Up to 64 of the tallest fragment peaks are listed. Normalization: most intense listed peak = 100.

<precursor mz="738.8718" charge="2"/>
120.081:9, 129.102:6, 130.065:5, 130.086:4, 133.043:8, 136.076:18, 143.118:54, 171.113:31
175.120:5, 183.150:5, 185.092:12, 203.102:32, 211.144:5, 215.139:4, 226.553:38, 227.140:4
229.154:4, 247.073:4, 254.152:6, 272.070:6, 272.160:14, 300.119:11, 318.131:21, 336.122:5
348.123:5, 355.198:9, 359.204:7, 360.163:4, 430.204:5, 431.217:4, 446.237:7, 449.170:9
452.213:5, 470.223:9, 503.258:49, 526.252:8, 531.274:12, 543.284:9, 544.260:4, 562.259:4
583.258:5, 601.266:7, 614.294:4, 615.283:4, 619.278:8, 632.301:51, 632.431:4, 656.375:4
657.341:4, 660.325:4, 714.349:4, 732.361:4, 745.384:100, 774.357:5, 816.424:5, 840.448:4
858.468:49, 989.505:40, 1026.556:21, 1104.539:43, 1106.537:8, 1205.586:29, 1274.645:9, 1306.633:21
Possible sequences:
1. GITTDMIIEGSRPS [very high, 99%]
Elemental formula: C61H105N17O23S
Precursor error: +0.0 ppm
Intensity explained: 74%
Backbone bonds with an ion: 11 of 13
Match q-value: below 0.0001
Species: Fervidobacterium pennivorans
Measured neutral mass: 1475.729 Da
Residues whose order the peaks leave open: G1-I2, P13-S14
Peak assignments:
- 203.102: y2+
- 359.204: y3+
- 446.237: y4+
- 503.258: y5+
- 632.301: y6+
- 745.384: y7+
- 858.468: y8+
- 989.505: y9+
- 1104.539: y10+
- 1205.586: y11+
- 1306.633: y12+
- 171.113: b2+
- 272.160: b3+
- 619.278: b6+
- 732.361: b7+
- 1274.645: b12+
- 185.092: y2-H2O+
- 614.294: y6-H2O+
- 544.260: y10-NH3++
- 254.152: b3-H2O+
- 355.198: b4-H2O+
- 470.223: b5-H2O+
- 601.266: b6-H2O+
- 714.349: b7-H2O+
- 143.118: a2+
- 215.139: int(IT)
- 247.073: int(DM)
- 300.119: int(TTD-H2O)
- 318.131: int(TTD)
- 348.123: int(TDM)
- 430.204: int(EGSR)
- 431.217: int(ITTD)
- 449.170: int(TTDM)

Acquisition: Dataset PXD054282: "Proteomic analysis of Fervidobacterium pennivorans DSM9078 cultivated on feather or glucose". The sample was obtained from Fervidobacterium pennivorans DSM 9078. Sample details: strain: DSM 9078; genome: CP003260. Digested with trypsin. Run on Orbitrap Exploris 480.